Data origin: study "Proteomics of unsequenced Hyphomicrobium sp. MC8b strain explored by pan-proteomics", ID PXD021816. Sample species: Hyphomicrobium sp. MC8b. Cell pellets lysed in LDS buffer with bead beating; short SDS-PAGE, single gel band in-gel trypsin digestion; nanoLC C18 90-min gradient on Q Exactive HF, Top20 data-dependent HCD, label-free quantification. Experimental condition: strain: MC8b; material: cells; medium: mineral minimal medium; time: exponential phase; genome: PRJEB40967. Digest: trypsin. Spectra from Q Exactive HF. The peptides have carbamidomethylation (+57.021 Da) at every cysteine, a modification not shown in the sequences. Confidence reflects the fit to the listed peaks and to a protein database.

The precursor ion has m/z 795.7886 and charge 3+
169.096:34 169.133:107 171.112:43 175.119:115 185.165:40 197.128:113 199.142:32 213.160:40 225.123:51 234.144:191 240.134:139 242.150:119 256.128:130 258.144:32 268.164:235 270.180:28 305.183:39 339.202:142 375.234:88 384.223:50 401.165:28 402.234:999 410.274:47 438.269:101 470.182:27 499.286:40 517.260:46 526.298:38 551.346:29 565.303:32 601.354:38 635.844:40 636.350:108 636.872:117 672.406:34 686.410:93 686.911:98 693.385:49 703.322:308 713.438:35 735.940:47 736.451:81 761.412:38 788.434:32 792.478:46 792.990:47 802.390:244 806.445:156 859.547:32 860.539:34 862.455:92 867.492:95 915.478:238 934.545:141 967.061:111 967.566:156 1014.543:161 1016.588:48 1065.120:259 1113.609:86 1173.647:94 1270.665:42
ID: LQKEHGLKPGLAVVLVGEDPASK - 99%
PTMs: none; Elemental formula: C107H181N29O32; Mass error: +0.5 ppm; Matched intensity: 70%; Bond coverage: 15 of 22; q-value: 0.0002; From protein: Bifunctional protein FolD (folD, A0A1I7NS64); Location: 27-49; Order taken from the database: L1-Q2, K3-E4, G6-L7, P9-L11, G17-E18, S22-K23
Assignments:
234.14  y2
305.18  y3
402.23  y4
517.26  y5
703.32  y7
802.39  y8
915.48  y9
1014.54  y10
1113.61  y11
242.15  b2
499.29  b4
636.35  b5
806.45  b7
934.55  b8
601.35  b11²⁺
636.87  b12²⁺
686.41  b13²⁺
735.94  b14²⁺
792.48  b15²⁺
384.22  y4-H2O
225.12  b2-NH3
788.43  b7-H2O
169.10  int. PA
171.11  int. GL
185.17  int. VL-CO
199.14  int. VV
213.16  int. VL
240.13  int. KE-H2O
256.13  int. PAS
258.14  int. KE
268.16  int. PGL
270.18  int. AVV
339.20  int. PGLA
401.17  int. VGED
438.27  int. PGLAV
686.91  b13²⁺ iso1